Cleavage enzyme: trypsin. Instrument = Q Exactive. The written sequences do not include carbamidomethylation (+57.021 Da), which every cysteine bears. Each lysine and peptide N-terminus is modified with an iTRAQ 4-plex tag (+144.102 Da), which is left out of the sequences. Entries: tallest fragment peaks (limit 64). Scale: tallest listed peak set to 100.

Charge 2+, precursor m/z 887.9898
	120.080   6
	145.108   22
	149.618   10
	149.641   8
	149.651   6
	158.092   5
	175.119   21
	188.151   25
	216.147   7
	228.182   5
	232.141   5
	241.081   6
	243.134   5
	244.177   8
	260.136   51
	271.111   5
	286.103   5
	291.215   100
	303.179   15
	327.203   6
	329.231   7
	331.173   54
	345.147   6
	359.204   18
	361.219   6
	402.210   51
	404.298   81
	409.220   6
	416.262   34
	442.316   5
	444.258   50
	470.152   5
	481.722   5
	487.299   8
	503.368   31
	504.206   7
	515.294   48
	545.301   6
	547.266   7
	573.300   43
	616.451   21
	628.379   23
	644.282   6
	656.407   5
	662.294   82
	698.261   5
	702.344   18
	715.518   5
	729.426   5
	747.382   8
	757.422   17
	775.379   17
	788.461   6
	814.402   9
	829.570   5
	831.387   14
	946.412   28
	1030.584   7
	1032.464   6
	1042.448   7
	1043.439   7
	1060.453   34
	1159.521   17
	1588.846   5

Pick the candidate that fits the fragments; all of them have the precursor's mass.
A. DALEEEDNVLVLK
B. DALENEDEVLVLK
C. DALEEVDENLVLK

A: DALEEEDNVLVLK. Matched b and y ions by option: 15 for A, 11 for B and 10 for C.

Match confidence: secure, 99%
Explained peaks: intact tag = 145.108 | a1 = 232.141 | internal LE = 243.134 | b1 = 260.136 | y1 = 291.215 | a2 = 303.179 | internal NVL = 327.203 | b2 = 331.173 | y2 = 404.298 | a3 = 416.262 | b3 = 444.258 | y3 = 503.368 | a4 = 545.301 | b4 = 573.300 | y4 = 616.451 | b5 = 702.344 | y5 = 715.518 | y6 = 829.570 | b6 = 831.387 | b7 = 946.412 | a8 = 1032.464 | b8-H2O = 1042.448 | b8-NH3 = 1043.439 | b8 = 1060.453 | b9 = 1159.521